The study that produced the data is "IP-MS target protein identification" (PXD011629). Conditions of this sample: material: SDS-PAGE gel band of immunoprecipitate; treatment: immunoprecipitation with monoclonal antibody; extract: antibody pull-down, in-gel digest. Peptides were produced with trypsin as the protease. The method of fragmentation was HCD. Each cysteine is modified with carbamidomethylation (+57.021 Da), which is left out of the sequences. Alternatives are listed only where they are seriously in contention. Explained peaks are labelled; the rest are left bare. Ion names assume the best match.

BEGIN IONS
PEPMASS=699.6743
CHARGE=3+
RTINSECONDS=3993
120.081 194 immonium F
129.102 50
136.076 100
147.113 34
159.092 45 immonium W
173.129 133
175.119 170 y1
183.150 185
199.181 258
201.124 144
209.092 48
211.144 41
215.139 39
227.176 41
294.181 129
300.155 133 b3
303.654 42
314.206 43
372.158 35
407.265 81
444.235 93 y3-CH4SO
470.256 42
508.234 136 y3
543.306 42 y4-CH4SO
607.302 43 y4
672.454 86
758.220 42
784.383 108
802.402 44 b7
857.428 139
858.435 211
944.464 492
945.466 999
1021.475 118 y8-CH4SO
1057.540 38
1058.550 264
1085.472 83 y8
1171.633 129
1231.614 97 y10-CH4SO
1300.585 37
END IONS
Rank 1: ADLLELM(+15.99)PLSEDFVWM(+15.99)R
Conf.: good
Lower-ranked matches: none close
Mods: oxidation on M7 and oxidation on M16
Precursor mass error: +2.5 ppm
Matched intensity: 23%
Cleavages seen: 6 of 16
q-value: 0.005
Protein: HAUS augmin-like complex subunit 4 (HAUS4, Q9H6D7)